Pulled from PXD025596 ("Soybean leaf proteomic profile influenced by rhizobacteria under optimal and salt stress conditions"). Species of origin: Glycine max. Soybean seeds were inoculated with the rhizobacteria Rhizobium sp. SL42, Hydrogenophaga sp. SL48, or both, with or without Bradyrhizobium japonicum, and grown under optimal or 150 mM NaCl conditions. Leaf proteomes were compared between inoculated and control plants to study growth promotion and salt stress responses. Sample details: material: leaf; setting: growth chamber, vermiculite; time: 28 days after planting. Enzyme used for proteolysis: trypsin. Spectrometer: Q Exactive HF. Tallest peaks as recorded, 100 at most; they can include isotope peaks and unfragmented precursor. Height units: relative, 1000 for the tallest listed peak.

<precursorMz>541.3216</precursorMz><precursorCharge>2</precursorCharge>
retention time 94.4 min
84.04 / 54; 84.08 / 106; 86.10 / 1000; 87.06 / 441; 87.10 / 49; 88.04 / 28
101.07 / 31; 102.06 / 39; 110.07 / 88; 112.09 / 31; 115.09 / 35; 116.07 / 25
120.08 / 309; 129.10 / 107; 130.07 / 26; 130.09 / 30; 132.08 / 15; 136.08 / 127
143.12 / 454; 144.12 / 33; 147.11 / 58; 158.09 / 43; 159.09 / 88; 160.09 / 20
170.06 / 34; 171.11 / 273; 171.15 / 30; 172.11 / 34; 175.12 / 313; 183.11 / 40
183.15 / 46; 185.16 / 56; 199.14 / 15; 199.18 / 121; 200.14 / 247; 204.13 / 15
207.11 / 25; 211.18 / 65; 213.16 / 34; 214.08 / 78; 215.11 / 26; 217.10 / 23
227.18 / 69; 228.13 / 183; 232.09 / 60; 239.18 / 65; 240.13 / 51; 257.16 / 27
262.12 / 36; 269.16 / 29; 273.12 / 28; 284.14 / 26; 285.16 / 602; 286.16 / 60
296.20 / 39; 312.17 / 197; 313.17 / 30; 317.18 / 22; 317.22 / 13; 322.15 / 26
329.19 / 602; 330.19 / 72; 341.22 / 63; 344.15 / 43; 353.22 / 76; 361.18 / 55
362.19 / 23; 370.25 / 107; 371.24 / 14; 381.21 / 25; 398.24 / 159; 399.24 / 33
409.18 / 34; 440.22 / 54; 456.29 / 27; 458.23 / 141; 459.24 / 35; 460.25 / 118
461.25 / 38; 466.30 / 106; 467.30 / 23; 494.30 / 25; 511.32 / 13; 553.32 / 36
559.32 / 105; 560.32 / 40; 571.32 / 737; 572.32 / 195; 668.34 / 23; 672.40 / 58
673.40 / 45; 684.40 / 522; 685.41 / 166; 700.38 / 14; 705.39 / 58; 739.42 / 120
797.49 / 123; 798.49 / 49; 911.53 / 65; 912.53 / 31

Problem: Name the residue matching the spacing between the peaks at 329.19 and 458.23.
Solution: Between the peaks lies a gap of 129.04, matching glutamate (E), for which the residue mass is 129.04.

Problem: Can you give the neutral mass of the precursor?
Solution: It is 1080.629 Da, since (m/z − 1.00728) × 2 gives that value.

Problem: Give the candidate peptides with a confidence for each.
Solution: GLNLIIEPGR (confident, 99%)

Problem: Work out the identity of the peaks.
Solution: imm. E-H2O at 84.04; imm. L/I at 86.10; imm. N at 87.06; imm. L/I iso1 at 87.10; imm. E at 102.06; imm. R-NH3 at 112.09; a2 at 143.12; a2 iso1 at 144.12; y1-NH3 at 158.09; b2 at 171.11; y1 at 175.12; internal LI-CO at 199.18; internal LN-CO at 200.14; y2-NH3 at 215.11; internal LI at 227.18; internal LN at 228.13; a3 at 257.16; b3 at 285.16; b3 iso1 at 286.16; y3-NH3 at 312.17; y3-NH3 iso1 at 313.17; y3 at 329.19; y3 iso1 at 330.19; internal LNL at 341.22; a4 at 370.25; b4-NH3 at 381.21; b4 at 398.24; b4 iso1 at 399.24; y4-H2O at 440.22; y4 at 458.23; y4 iso1 at 459.24; b5-NH3 at 494.30; b5 at 511.32; y5 at 571.32; y5 iso1 at 572.32; y6 at 684.40; y6 iso1 at 685.41; y7 at 797.49; y7 iso1 at 798.49; y8 at 911.53; y8 iso1 at 912.53

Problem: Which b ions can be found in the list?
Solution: b2, b3, b4 and b5.

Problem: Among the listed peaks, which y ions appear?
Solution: y1, y3, y4, y5, y6, y7 and y8.

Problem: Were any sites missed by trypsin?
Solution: No.